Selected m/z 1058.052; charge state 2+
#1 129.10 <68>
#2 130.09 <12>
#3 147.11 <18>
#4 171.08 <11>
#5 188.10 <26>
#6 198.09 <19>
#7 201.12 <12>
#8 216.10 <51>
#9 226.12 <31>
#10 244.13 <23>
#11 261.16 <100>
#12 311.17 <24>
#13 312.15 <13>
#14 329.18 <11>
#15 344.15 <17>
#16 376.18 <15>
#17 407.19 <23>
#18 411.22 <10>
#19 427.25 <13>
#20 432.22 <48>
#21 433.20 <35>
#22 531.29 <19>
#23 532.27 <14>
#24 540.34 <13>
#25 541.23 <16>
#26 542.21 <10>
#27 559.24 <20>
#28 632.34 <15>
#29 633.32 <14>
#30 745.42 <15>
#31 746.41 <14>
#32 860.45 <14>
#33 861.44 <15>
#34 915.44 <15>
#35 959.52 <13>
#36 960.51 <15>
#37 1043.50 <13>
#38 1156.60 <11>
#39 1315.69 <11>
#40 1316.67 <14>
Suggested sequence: NTIDDLKDQIVDLTVGNNK (0.99)
Mods: none; Calculated mass: 2114.0855 Da; Source protein: Keratin, type I cytoskeletal 9 (KRT9, P35527); Location: 206-224; Termini: one end was not made by the enzyme; Residues whose order the peaks leave open: N1-T2, L6-K7, G16-N17
Annotation: y1 147.11 | y2 261.16 | y4 432.22 | y5 531.29 | y6 632.34 | y7 745.42 | y8 860.45 | y9 959.52 | y12 1315.69 | b2 216.10 | b3 329.18 | b5 559.24 | b8 915.44 | b9 1043.50 | b10 1156.60 | y1-H2O 129.10 | y1-NH3 130.09 | y2-NH3 244.13 | b2-H2O 198.09 | b3-H2O 311.17 | b3-NH3 312.15 | b5-H2O 541.23 | b5-NH3 542.21 | a2 188.10 | int(TV) 201.12 | int(IDD) 344.15

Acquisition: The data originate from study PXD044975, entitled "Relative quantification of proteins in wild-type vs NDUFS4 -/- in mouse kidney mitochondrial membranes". Organism of origin: Mus musculus. Sample conditions: material: kidney mitochondrial membranes; genotype: Ndufs4 knockout (-/-); health: Leigh syndrome model; time: age 4-5 weeks. The proteins had been digested by trypsin. The peptide ions were fragmented by HCD; the mass spectrometer was Q Exactive HF.